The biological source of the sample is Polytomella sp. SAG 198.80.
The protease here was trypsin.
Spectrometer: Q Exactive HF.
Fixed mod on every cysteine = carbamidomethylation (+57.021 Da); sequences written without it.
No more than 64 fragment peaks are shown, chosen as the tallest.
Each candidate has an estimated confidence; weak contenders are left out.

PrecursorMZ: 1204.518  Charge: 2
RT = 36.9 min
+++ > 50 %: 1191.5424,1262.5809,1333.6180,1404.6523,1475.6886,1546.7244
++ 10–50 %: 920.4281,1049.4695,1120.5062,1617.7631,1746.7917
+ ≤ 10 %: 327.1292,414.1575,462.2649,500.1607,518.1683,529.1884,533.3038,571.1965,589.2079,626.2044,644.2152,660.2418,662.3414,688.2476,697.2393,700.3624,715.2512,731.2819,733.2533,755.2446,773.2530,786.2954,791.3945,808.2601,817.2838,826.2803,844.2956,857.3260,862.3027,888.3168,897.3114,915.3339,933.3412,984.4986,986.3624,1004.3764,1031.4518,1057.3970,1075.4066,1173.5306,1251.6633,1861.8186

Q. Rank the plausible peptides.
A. ESGASDDEAAAAAAAAEEEEASLSR
Reliability: 99%

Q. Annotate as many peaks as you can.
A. 327.1292 b4-18, 414.1575 b5-18, 462.2649 y4, 529.1884 b6-18, 533.3038 y5, 644.2152 b7-18, 662.3414 y6, 773.2530 b8-18, 844.2956 b9-18, 862.3027 b9, 915.3339 b10-18, 920.4281 y8, 933.3412 b10, 986.3624 b11-18, 1004.3764 b11, 1031.4518 y9-18, 1049.4695 y9, 1057.3970 b12-18, 1075.4066 b12, 1120.5062 y10, 1173.5306 y11-18, 1191.5424 y11, 1262.5809 y12, 1333.6180 y13, 1404.6523 y14, 1475.6886 y15, 1546.7244 y16, 1617.7631 y17, 1746.7917 y18, 1861.8186 y19

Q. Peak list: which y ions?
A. y4, y5, y6, y8, y9, y10, y11, y12, y13, y14, y15, y16, y17, y18 and y19.